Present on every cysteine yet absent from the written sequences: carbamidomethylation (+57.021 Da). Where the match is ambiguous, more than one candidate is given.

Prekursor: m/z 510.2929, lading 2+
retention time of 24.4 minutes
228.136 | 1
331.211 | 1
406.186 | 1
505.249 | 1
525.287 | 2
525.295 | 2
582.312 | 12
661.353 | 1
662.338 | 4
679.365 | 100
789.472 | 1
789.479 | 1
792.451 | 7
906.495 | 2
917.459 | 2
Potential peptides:
1. LNIPGGHGVR, almost certain
Mass error: +4.0 ppm | Bonds covered: 6 of 9 | Protein's organism: Chryseobacterium nematophagum | Precursor neutral mass: 1018.571 Da | Order not shown by the fragments: G6-H7, G8-R10
Matched peaks: 228.136 b2; 331.211 y3; 406.186 internal PGGHG; 525.287 y5; 582.312 y6; 662.338 y7-NH3; 679.365 y7; 792.451 y8; 906.495 y9

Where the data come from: organism=Chryseobacterium nematophagum. Sample details: material: culture supernatant (secreted proteins); time: overnight culture; extract: TCA precipitation. Digestion was done with trypsin. Instrument used: timsTOF HT.